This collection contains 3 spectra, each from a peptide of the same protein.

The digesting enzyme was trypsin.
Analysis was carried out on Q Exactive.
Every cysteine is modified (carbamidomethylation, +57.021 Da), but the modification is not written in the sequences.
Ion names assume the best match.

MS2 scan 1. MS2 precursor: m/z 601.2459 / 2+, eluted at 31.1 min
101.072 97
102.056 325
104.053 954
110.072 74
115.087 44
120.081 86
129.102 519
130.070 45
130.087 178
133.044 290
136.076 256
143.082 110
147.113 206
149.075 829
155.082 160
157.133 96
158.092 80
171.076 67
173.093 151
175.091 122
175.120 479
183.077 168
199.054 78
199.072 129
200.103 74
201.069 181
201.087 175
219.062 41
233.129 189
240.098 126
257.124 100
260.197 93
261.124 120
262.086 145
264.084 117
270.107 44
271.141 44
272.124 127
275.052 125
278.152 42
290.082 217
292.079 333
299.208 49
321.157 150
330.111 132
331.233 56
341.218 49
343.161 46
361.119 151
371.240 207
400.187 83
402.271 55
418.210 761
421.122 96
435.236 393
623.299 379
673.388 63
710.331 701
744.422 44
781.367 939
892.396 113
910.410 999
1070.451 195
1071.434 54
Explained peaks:
910.41 → y_8
104.05 → imm(M)
781.37 → y_7
418.21 → y_3-NH3
710.33 → y_6
175.12 → y_1
435.24 → y_3
623.30 → y_5
292.08 → b_2
102.06 → imm(E)
133.04 → imm(C(cam))
136.08 → imm(Y)
290.08 → int CE
1070.45 → y_9
233.13 → int PY-CO
201.09 → int EA
183.08 → int EA-H2O
361.12 → int CEA
173.09 → int EA-CO
321.16 → y_2-NH3
262.09 → int CE-CO
261.12 → int PY
264.08 → a_2
892.40 → y_8-H2O
421.12 → b_3
158.09 → y_1-NH3
Putative IDs:
1. MCEASGMPYR 0.99

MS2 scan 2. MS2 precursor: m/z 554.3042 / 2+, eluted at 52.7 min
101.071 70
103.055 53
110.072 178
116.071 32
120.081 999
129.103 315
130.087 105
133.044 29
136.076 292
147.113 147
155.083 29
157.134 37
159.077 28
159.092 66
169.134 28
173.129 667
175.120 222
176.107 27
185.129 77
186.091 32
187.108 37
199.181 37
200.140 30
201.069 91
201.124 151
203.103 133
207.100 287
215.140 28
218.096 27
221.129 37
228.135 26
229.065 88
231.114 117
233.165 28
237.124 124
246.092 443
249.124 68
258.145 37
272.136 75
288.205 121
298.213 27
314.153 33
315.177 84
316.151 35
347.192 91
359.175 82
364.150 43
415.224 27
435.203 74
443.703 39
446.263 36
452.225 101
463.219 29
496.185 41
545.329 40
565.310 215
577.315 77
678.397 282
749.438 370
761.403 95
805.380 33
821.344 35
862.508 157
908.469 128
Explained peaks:
246.09 → b_2
749.44 → y_7
136.08 → imm(Y)
678.40 → y_6
175.12 → y_1
565.31 → y_5
862.51 → y_8
452.23 → y_4
229.07 → b_2-NH3
359.18 → b_3
272.14 → y_3-NH3
435.20 → y_4-NH3
298.21 → int IAI
218.10 → a_2
Putative IDs:
1. MNIAIIYGGR 0.99
Likely interfering peptide: SLFTDVVAEK (2+, m/z 554.80): y_1 147.11, b_2 201.12, y_3 347.19, y_4 446.26, y_5 545.33, y_7 761.40, y_8 908.47

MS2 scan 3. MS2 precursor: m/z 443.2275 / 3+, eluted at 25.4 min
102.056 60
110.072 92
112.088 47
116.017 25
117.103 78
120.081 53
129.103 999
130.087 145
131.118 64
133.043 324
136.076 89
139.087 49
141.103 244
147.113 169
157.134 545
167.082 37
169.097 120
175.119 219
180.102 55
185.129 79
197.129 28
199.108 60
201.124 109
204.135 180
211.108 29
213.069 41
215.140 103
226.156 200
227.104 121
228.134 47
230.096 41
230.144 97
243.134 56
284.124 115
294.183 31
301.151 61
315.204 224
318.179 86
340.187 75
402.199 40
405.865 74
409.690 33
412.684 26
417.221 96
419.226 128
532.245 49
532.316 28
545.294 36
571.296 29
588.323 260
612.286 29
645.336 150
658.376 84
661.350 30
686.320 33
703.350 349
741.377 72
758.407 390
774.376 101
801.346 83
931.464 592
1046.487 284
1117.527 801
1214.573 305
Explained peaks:
1117.53 → y_9
931.46 → y_7
703.35 → y_5
1214.57 → y_10
1046.49 → y_8
588.32 → y_4
175.12 → y_1
284.12 → int PAD
230.14 → y_3 2+
801.35 → y_6-NH3
102.06 → imm(E)
112.09 → imm(R-NH3)
409.69 → y_6 2+
686.32 → y_5-NH3
571.30 → y_4-NH3
Putative IDs:
1. IPADIDDEQRR 0.99

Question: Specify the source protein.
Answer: D-alanine--D-alanine ligase (ddl, A0AA87NQE6, Treponema medium).

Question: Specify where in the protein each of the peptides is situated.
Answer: MNIAIIYGGR (1-10), IPADIDDEQRR (271-281), MCEASGMPYR (333-342).

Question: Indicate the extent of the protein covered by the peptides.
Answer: Sequence coverage is 8% (31 of 367 residues).